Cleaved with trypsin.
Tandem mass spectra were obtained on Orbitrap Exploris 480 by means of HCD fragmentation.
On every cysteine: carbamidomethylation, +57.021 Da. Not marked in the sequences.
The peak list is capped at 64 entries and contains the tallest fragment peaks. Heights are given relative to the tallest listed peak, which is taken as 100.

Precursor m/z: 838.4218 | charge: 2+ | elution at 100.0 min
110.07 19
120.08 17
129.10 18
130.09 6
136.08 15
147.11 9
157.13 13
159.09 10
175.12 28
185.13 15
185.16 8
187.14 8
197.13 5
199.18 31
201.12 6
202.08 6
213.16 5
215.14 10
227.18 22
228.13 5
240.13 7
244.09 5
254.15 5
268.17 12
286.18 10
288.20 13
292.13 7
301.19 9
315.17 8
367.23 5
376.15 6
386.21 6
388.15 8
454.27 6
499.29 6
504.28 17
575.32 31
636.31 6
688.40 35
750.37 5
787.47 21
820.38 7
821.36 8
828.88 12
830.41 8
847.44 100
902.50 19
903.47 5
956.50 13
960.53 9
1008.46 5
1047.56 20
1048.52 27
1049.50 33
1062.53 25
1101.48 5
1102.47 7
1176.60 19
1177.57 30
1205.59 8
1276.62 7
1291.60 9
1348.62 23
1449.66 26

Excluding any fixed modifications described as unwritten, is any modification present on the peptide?
None to report.

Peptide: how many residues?
The peptide is 15 residues long.

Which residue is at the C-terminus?
R, that is, arginine.

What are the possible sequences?
LLTGNDCDVLASELR - confident, 99%

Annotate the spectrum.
[(688.40, "y6"), (199.18, "a2"), (575.32, "y5"), (175.12, "y1"), (1449.66, "y13"), (1062.53, "y9"), (1348.62, "y12"), (227.18, "b2"), (787.47, "y7"), (902.50, "y8"), (504.28, "y4"), (288.20, "y2"), (1291.60, "y11"), (388.15, "internal TGND"), (386.21, "internal LTGN"), (499.29, "b5"), (367.23, "b4-H2O")]

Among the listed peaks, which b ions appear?
b2 and b5.

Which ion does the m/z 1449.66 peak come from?
m/z 1449.66 is labelled y13, which refers to the last 13 residues (TGNDCDVLASELR), charge 1+.